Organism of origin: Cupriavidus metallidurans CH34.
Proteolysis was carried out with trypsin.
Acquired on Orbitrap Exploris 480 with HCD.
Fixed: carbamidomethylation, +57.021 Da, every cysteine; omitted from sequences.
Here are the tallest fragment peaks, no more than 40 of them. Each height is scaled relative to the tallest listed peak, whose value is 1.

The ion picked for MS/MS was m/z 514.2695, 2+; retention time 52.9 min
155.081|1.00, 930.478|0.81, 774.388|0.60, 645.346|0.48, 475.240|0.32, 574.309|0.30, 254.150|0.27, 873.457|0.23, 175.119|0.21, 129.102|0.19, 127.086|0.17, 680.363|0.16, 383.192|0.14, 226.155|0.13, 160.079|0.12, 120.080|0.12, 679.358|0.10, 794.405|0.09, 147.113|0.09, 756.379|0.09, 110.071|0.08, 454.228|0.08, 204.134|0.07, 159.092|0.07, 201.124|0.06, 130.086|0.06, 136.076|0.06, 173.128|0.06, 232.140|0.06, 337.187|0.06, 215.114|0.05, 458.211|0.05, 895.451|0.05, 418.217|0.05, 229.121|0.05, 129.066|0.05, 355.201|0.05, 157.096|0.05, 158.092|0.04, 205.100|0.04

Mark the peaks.
127.086 a2; 129.102 int(GV-28); 155.081 b2; 157.096 int(GV); 158.092 y1-17; 159.092 imm(W); 175.119 y1; 215.114 y2-17; 226.155 a3; 232.140 y2; 254.150 b3; 383.192 b4; 418.217 y3; 454.228 b5; 458.211 y4-17; 475.240 y4; 574.309 y5; 645.346 y6; 756.379 y7-18; 774.388 y7; 873.457 y8; 930.478 y9

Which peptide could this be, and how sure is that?
PGVEAVGWGR
ID confidence: almost certain, 99%
Lower-ranked matches: none close

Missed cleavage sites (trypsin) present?
None present.

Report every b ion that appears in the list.
b2, b3, b4 and b5.

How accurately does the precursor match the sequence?
Theoretical m/z 514.2696; mass error -0.2 ppm.